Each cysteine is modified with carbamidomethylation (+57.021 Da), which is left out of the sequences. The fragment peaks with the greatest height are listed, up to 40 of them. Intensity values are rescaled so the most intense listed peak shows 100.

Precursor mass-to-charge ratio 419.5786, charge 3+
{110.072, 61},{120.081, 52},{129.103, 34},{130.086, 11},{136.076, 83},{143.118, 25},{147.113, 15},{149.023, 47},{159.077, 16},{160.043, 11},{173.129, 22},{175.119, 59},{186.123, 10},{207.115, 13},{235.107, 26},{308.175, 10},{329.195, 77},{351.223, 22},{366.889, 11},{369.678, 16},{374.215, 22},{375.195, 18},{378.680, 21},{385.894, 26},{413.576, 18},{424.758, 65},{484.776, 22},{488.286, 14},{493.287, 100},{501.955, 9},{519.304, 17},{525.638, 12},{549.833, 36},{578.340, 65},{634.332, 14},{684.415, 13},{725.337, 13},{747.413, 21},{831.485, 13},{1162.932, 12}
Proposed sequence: TGLHFGRLSLR
How sure: high, 99%
Mods: none; Elemental formula: C56H93N19O14; Theoretical neutral mass: 1255.7149 Da; Precursor error: -0.8 ppm; Explained intensity: 57%; Bonds covered: 6 of 10; Protein: Cytochrome b-c1 complex subunit 10, mitochondrial (QCR10, P37299); Taxon: Saccharomyces cerevisiae; Observed mass: 1255.714 Da; Order not fixed by the main ion series: G6-L10
Matched peaks: imm. H = 110.07; imm. F = 120.08; b(2) = 159.08; y(1) = 175.12; y(8)^3+ = 329.20; y(6)^2+ = 351.22; y(9)^3+ = 366.89; y(10)^3+ = 385.89; prec-H2O^3+ = 413.58; y(7)^2+ = 424.76; y(8)-NH3^2+ = 484.78; y(8)^2+ = 493.29; y(9)^2+ = 549.83; y(10)^2+ = 578.34; y(6)-NH3 = 684.42; y(7)-NH3 = 831.49

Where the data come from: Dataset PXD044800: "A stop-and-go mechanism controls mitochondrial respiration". organism=Saccharomyces cerevisiae. Sample details: material: mitochondria. Digestion enzyme: trypsin. Data acquired on Orbitrap Exploris 480.